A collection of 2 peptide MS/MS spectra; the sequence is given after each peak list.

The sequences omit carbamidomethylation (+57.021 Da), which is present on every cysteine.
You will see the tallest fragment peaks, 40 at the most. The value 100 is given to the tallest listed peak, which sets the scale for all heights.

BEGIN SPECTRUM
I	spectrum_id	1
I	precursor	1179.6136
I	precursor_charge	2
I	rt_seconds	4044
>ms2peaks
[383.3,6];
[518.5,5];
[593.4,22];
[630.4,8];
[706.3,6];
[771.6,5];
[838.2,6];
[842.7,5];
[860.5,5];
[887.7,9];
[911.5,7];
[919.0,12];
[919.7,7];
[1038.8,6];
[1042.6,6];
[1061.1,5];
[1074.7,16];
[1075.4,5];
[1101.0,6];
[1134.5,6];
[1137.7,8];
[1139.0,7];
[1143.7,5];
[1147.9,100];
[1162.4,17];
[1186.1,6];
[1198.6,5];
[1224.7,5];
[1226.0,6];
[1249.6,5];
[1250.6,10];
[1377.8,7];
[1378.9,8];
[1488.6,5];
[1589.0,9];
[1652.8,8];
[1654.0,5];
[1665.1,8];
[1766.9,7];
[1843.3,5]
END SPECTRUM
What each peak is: 630.4: y6; 1134.5: y10; 1249.6: y11 +D; 1377.8: y12 +K; 1652.8: y14 +FQ; 919.0: y16²⁺ +AI; 1074.7: y19²⁺ +PVD; 593.4: b6; 706.3: b7 +I; 1224.7: b11; 1488.6: y13-NH3; 1654.0: y14+i
Sequence: [Gln->pyro-Glu]-QVPVDAIFQKDEM[Oxidation]IDIIGVTK
Posterior probability: 0.90

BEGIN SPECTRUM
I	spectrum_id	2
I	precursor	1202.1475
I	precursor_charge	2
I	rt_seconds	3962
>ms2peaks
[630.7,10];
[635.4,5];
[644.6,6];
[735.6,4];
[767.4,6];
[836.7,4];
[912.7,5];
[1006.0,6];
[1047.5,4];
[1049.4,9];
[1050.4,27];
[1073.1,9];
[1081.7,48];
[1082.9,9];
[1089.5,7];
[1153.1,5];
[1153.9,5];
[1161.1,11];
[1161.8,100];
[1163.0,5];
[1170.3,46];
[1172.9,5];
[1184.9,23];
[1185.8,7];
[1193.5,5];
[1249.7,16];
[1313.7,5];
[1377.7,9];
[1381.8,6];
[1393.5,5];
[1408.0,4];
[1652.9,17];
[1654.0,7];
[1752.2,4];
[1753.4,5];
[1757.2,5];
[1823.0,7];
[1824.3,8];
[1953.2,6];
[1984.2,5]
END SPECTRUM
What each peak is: 630.7: y6; 1249.7: y11; 1377.7: y12 +K; 1652.9: y14 +FQ; 1752.2: y15 +V; 1823.0: y16 +A; 1081.7: y19²⁺ +PIE; 635.4: b6-NH3; 1381.8: b12-NH3; 1654.0: y14+i; 1753.4: y15+i
Sequence: QIPIEAVFQKDEM[Oxidation]IDIIGVTK
Posterior probability: 0.90

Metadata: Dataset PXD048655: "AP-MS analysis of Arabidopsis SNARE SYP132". Sample source (organism): Arabidopsis thaliana. Sample details: material: plasma membrane fraction, GFP-trap co-immunoprecipitate. Cleavage enzyme: trypsin. Instrument: LTQ Orbitrap Elite (fragmentation by CID). Expect fragment mass errors of up to 0.5 m/z.